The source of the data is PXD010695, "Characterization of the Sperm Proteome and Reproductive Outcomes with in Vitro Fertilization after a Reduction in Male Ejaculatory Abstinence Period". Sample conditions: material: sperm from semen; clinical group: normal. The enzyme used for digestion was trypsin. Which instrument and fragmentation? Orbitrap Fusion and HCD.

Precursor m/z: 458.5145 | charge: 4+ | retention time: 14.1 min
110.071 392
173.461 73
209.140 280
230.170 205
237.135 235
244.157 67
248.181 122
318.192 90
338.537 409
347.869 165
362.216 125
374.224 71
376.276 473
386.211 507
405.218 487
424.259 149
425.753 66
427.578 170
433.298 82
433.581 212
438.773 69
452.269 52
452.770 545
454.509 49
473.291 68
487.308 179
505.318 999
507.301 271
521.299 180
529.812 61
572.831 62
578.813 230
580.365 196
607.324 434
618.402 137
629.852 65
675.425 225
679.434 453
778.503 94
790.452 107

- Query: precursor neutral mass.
  1830.029 Da, obtained as 4 × (m/z − 1.00728).

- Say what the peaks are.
  376.276,y1+ +K[TMT6plex]
505.318,y2+ +E
618.402,y3+ +I
675.425,y4+ +G
790.452,y5+ +D
424.259,b3++ +[TMT6plex]-K[TMT6plex]ME
452.770,b4++ +G
521.299,b5++ +H
347.869,b5+++
578.813,b6++ +D
386.211,b6+++
607.324,b7++ +G
405.218,b7+++
487.308,y2-H2O+
244.157,y2-H2O++
110.071,imm(H)
230.170,tag ion

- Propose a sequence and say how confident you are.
  [TMT6plex]-K[TMT6plex]MEGHDGIEK[TMT6plex] [confident, 99%]

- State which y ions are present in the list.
  y1, y2, y3, y4 and y5.